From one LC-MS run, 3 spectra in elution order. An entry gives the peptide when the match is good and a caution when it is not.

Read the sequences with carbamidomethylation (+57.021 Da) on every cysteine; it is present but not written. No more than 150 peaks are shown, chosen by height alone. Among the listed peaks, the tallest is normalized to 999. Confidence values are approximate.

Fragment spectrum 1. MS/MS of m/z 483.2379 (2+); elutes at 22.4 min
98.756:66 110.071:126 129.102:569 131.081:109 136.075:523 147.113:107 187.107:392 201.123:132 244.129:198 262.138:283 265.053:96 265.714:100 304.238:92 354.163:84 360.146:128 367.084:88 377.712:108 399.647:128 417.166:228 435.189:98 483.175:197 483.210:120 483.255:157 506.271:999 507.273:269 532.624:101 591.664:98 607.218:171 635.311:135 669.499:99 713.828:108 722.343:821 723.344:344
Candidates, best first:
#1 SGVSEPFSR 75%
#2 none of these 25%
Fragment ions: 506.271 is y4+, 635.311 is y5+, 722.343 is y6+, 244.129 is b3+, 507.273 is y4+ 13C, 723.344 is y6+ 13C

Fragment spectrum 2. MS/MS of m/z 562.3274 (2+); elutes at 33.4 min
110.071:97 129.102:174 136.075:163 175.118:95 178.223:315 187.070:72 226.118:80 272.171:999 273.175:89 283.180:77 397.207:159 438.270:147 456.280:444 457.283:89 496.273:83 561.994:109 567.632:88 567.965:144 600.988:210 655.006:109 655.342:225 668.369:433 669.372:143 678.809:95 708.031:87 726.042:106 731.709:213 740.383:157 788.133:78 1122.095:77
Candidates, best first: unassigned

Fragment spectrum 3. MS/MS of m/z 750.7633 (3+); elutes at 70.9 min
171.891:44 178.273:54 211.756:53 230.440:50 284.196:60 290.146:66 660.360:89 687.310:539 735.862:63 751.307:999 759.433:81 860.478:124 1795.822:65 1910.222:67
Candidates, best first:
#1 LGLLPQTSIAPEGITVADLVSR 60%
#2 none of these 40%
Fragment ions: 660.360 is y6+, 759.433 is y7+, 860.478 is y8+, 284.196 is b3+

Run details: The sample material stems from Mycolicibacterium smegmatis. The sample: material: cells; genotype: wild type (untagged); time: stationary phase (24 h); medium: Middlebrook 7H9 with 0.2% glycerol and 0.05% Tween 80; extract: anti-FLAG immunoprecipitation eluate. Digestion was done with trypsin. The mass spectrometer used was Orbitrap Fusion Lumos, with HCD as the fragmentation method.